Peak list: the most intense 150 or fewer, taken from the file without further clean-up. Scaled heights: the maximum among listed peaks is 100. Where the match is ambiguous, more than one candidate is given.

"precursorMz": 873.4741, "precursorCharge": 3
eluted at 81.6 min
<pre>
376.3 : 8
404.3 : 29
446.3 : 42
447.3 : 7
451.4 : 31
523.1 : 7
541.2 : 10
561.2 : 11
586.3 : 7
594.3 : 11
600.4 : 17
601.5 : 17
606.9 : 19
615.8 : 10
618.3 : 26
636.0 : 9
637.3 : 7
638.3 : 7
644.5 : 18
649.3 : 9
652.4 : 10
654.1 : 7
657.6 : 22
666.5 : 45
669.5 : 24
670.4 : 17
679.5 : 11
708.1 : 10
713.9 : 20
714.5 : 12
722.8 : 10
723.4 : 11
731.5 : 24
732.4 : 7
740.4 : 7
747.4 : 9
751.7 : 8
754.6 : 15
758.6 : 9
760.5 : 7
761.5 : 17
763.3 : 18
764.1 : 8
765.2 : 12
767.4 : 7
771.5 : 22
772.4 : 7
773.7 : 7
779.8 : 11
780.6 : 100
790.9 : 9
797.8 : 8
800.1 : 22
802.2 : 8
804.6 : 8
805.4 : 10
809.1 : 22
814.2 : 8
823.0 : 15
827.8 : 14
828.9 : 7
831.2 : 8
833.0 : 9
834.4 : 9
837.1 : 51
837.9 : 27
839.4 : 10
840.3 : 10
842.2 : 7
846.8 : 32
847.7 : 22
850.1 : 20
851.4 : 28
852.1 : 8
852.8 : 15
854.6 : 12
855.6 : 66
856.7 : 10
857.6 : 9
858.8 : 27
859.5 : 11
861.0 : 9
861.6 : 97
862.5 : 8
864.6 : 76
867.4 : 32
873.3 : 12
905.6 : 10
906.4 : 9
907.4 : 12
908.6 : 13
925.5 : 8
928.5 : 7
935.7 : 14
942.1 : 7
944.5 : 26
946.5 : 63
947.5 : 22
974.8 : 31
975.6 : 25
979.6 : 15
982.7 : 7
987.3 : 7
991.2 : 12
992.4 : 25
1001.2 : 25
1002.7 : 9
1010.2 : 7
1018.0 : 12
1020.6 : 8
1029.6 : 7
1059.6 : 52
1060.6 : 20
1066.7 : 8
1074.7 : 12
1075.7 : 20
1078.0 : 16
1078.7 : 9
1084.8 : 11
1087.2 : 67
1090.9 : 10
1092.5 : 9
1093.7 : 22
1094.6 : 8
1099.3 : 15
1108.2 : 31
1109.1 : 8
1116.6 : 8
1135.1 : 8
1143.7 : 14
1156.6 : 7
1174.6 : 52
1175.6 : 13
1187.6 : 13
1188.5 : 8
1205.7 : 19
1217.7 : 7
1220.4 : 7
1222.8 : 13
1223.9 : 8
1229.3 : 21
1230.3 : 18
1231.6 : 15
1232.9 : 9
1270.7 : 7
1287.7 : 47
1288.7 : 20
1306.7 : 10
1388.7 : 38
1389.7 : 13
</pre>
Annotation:
- 376.3: a_1
- 404.3: b_1
- 446.3: y_4
- 447.3: y_4 M+1
- 600.4: b_3
- 615.8: b_9^2
- 618.3: y_6
- 644.5: y_12^2
- 666.5: b_10^2
- 731.5: y_7
- 732.4: y_7 M+1
- 747.4: b_4
- 780.6: b_12^2
- 804.6: b_5
- 837.1: b_13^2
- 867.4: prec-H2O^3
- 905.6: b_6
- 928.5: y_9-H2O
- 944.5: b_15^2
- 946.5: y_9
- 947.5: y_9 M+1
- 1001.2: b_16^2 or y_19-H2O^2
- 1010.2: y_19^2
- 1020.6: b_17-H2O^2
- 1029.6: b_17^2
- 1059.6: y_10
- 1060.6: y_10 M+1
- 1075.7: b_8-H2O
- 1087.2: b_18^2
- 1093.7: b_8
- 1094.6: b_8 M+1
- 1108.2: y_21^2
- 1143.7: b_19^2
- 1156.6: y_11-H2O
- 1174.6: y_11
- 1175.6: y_11 M+1
- 1222.8: b_21^2
- 1287.7: y_12
- 1288.7: y_12 M+1
- 1388.7: y_13
- 1389.7: y_13 M+1
What it could be: {"(tmtpro)-VPVFGTSTHTLDISQLGDLGTR": "99%"}
Formula: C109[13C]7H189N29[15N]2O37 | Bond coverage: 17 of 21 | Source protein: Protein EFR3 homolog A (EFR3A, Q14156) | Measured neutral mass: 2617.400 Da | Order not fixed by the main ion series: P2-V3, S7-T8, S14-Q15, G20-T21

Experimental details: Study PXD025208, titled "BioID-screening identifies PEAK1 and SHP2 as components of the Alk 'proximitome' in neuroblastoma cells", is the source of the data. Source organism: Homo sapiens. Recorded for this sample: strain: neuroblastoma cell line expressing inducible ALK-BirA*; material: cells; extract: streptavidin pull-down of biotinylated proteins. Protease: trypsin. MS/MS on Orbitrap Fusion Lumos, fragmentation by CID. Fragment m/z values are accurate only to about 0.5.